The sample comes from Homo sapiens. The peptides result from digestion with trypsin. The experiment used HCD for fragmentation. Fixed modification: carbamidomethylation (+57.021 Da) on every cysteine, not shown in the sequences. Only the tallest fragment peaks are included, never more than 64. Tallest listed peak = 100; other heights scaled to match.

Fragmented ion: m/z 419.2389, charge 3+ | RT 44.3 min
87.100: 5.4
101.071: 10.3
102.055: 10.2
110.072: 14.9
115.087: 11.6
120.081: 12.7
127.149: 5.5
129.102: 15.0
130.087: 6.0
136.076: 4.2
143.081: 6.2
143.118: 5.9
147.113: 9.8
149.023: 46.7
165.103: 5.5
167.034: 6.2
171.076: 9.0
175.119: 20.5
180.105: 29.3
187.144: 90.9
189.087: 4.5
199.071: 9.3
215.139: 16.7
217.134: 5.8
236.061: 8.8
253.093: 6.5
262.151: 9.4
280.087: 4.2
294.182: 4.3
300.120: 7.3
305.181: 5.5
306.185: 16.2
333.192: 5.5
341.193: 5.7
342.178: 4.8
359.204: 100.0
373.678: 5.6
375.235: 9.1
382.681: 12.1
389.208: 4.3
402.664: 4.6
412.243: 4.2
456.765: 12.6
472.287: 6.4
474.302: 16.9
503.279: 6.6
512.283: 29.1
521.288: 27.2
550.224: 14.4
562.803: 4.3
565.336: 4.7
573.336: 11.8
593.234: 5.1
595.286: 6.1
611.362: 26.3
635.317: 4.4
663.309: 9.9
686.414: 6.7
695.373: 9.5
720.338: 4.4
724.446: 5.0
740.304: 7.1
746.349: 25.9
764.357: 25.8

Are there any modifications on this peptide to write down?
Negative.

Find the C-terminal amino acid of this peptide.
Arginine, symbol R.

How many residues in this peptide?
11 amino acid residues.

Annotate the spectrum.
mz,ion
102.055,immonium E
110.072,immonium H
175.119,y1
187.144,a2
215.139,b2
306.185,y5^2
375.235,y3
456.765,y8^2
474.302,y4
512.283,y9-H2O^2
521.288,y9^2
611.362,y5
724.446,y6

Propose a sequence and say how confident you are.
TIESTIHVVTR (firm)